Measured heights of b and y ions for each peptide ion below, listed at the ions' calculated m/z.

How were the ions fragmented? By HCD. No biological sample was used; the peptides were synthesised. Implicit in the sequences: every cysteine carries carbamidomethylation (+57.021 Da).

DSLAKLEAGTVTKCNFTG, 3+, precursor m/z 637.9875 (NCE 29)
177.087 100 y2
203.066 16 b2
316.150 24 b3
387.187 24 b4
493.761 10 b10++
593.819 9 b12++
628.366 21 b6
726.324 22 y6
757.409 28 b7
794.904 82 b15++
827.372 61 y7
855.448 13 y16++
868.438 30 b16++
885.468 26 b9
926.440 13 y8
986.515 21 b10
1085.584 13 b11

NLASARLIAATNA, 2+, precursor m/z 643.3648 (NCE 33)
204.098 65 y2
228.134 100 b2
299.171 37 b3
305.146 30 y3
307.174 2 b6++
363.716 7 b7++
376.183 7 y4
386.203 6 b4
420.259 5 b8++
455.777 13 b9++
457.241 1 b5
491.296 5 b10++
541.819 4 b11++
613.342 13 b6
726.426 22 b7
829.489 4 y8
839.510 58 b8
900.526 10 y9
910.547 53 b9
981.584 62 b10
987.558 38 y10
1058.595 63 y11
1082.632 35 b11

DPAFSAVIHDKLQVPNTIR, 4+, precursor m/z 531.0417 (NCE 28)
175.119 6 y1
213.087 27 b2
284.124 26 b3
288.203 1 y2
300.677 31 y5++
350.211 3 y6++
389.251 4 y3
431.193 3 b4
440.918 6 y11+++
478.612 4 y12+++
503.294 14 y4
511.635 6 y13+++
534.830 3 y9++
535.314 12 y14+++
564.325 32 y15+++
589.262 1 b6
592.343 9 y10++
600.346 100 y5
613.348 38 y16+++
637.027 29 y17+++
660.873 27 y11++
669.378 3 y18+++
688.330 4 b7
699.415 12 y6
717.415 21 y12++
766.949 7 y13++
802.468 8 y14++
827.473 6 y7
845.984 21 y15++
919.518 1 y16++
940.557 3 y8
1068.652 1 y9
1183.679 1 y10

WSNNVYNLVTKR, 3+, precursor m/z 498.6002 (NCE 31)
175.119 28 y1
202.634 1 y3++
252.169 11 y4++
274.119 12 b2
303.214 7 y2
308.711 7 y5++
365.732 17 y6++
404.262 64 y3
447.264 41 y7++
496.798 18 y8++
502.204 8 b4
503.330 74 y4
553.819 25 y9++
601.273 14 b5
610.841 41 y10++
616.414 36 y5
654.357 100 y11++
730.457 57 y6
764.336 4 b6
878.379 4 b7
893.520 58 y7
992.589 8 y8
1106.632 3 y9

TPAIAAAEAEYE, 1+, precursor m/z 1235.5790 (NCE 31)
148.060 4 y1
199.108 27 b2
270.145 100 b3
311.124 13 y2
383.229 73 b4
454.266 87 b5
525.303 90 b6
596.340 67 b7
725.383 73 b8
796.420 47 b9
853.357 4 y8
925.463 31 b10
1088.526 6 b11

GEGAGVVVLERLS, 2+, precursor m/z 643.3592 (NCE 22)
187.071 9 b2
219.134 9 y2
244.093 15 b3
315.130 22 b4
372.151 6 b5
375.235 16 y3
471.220 47 b6
504.278 28 y4
521.816 2 y10++
534.296 31 b11++
550.327 13 y11++
570.288 31 b7
590.838 23 b12++
614.848 3 y12++
617.362 47 y5
669.357 21 b8
716.430 70 y6
782.441 10 b9
815.499 100 y7
911.483 5 b10
914.567 11 y8
971.588 34 y9
1042.625 3 y10
1067.584 6 b11
1099.647 7 y11

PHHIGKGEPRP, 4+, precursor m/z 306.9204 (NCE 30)
116.071 12 y1
185.116 8 y3++
235.119 50 b2
272.172 40 y2
342.195 6 y6++
369.224 100 y3
370.706 7 y7++
372.178 22 b3
376.540 7 y10+++
498.267 6 y4
555.289 35 y5
740.405 10 y7

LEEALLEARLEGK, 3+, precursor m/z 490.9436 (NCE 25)
204.134 6 y2
243.134 24 b2
337.203 3 y6++
372.177 2 b3
401.725 2 y7++
443.214 2 b4
458.267 7 y8++
514.809 10 y9++
550.327 20 y10++
556.298 1 b5
614.848 100 y11++
673.399 3 y6
679.370 42 y12++
802.442 4 y7
915.526 3 y8
1025.563 2 b9

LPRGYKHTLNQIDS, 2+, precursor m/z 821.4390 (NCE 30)
221.077 3 y2
367.245 4 b3
462.219 4 y4
533.811 8 b9++
576.262 4 y5
587.330 7 b5
590.833 23 b10++
654.862 71 b11++
711.404 83 b12++
715.425 34 b6
764.897 9 y13++
768.918 100 b13++
852.484 18 b7
927.453 15 y8
953.532 8 b8
1055.548 3 y9
1066.616 17 b9
1180.659 11 b10
1275.633 3 y11